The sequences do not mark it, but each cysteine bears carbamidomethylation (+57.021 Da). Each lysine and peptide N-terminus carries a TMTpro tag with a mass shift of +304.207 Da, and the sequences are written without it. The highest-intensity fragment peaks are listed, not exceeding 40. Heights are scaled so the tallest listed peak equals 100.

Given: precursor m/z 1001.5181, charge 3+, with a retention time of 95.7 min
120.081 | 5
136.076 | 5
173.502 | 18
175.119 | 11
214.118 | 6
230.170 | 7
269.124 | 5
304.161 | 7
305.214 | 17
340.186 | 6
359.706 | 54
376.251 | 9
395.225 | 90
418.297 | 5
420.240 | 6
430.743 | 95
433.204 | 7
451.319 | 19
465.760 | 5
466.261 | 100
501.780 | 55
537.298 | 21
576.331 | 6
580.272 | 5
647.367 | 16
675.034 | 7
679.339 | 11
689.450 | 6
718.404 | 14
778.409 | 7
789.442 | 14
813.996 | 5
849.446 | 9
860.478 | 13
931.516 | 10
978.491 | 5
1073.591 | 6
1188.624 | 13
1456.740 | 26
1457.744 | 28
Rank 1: EAAAAAAAAAVASSEPGNPLEAVVFEER (prob. 98%)
Mods: only the fixed ones
Chemical formula: C124[13C]7H209N33[15N]2O45
Calculated mass: 3001.5317 Da
Protein's organism: Rattus norvegicus
Measured neutral mass: 3001.532 Da
Residues whose order the peaks leave open: E1-A3, V11-E15, P16-N18, P19-L20
Peak identities: immonium F = 120.081, y1 = 175.119, int. AAA = 214.118, int. PGN = 269.124, y2 = 304.161, tag ion = 305.214, int. PLE = 340.186, y3 = 433.204, b3 = 576.331, y4 = 580.272, b4 = 647.367, y5 = 679.339, b5 = 718.404, y6 = 778.409, b6 = 789.442, y7 = 849.446, b7 = 860.478, b8 = 931.516, y8 = 978.491, b10 = 1073.591, y10 = 1188.624, y13 = 1456.740, y13 M+1 = 1457.744

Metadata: The specimen is from Rattus norvegicus. Experimental condition: material: whole brain. Proteolysis: trypsin. Instrument used: Orbitrap Fusion. Fragmentation used: HCD.